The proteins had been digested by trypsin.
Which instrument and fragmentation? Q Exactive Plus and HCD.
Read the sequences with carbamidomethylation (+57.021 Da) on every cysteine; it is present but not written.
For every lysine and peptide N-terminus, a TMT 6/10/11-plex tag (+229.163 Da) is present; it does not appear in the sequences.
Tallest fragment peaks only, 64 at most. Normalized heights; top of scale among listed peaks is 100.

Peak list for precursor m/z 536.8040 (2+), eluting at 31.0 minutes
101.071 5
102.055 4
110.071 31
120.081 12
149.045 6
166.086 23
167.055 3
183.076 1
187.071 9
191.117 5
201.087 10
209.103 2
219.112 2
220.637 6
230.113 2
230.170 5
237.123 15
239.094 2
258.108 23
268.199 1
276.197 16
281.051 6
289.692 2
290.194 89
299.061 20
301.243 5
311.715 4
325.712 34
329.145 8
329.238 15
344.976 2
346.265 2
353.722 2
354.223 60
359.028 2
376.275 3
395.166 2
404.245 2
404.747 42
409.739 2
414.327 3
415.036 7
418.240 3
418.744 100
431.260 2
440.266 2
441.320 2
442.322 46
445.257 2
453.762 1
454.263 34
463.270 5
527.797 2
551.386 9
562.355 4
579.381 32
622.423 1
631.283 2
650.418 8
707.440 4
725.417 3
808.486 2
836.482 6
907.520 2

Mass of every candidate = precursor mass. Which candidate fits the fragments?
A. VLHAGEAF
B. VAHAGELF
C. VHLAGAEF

A

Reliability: 99%
Peak labels:
418.744  b6^2
354.223  b5^2
442.322  b2
454.263  b7^2
325.712  b4^2
579.381  b3
110.071  imm(H)
258.108  AGE internal
166.086  y1
237.123  y2
329.238  b1
120.081  imm(F)
201.087  EA internal
551.386  a3
187.071  GE internal
650.418  b4
329.145  AGEA internal
836.482  b6
301.243  a1
230.170  cleaved tag
707.440  b5
102.055  imm(E)
414.327  a2
209.103  HA internal
445.257  b7-18^2
808.486  a6
527.797  precursor-18^2
219.112  y2-18
631.283  y6
395.166  HAGE internal
409.739  b6-18^2
907.520  b7
622.423  a4
183.076  EA-18 internal